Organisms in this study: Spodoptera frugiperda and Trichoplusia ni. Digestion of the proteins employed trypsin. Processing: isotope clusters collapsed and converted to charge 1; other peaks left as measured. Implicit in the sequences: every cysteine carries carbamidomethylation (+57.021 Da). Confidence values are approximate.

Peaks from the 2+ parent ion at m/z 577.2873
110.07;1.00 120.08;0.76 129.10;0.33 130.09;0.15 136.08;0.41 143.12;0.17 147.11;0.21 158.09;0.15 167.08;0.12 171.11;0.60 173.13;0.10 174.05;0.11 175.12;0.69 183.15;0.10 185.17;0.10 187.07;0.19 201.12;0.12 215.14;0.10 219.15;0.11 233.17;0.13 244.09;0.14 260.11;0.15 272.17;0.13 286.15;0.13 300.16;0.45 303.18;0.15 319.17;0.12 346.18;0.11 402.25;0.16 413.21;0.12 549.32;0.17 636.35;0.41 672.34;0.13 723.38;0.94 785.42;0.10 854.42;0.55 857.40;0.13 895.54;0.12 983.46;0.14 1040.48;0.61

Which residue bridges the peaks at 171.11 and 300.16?
The residue matching the gap of 129.05 is glutamate (E), residue mass 129.04.

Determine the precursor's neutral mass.
Taking the proton mass 1.00728 off the m/z and then multiplying by 2 gives 1152.560 Da.

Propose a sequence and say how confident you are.
1. LGEMSSFVQR | 0.99

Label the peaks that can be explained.
mz,ion
120.08,imm. F
143.12,a2
158.09,y1-17
171.11,b2
175.12,y1
187.07,int. GE
286.15,y2-17
300.16,b3
303.18,y2
402.25,y3
549.32,y4
636.35,y5
723.38,y6
854.42,y7
983.46,y8
1040.48,y9

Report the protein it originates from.
Dehydrogenase/reductase SDR family protein 7-like (LOC118267318, A0A2H1X2R5, Spodoptera frugiperda), residues 115 to 124.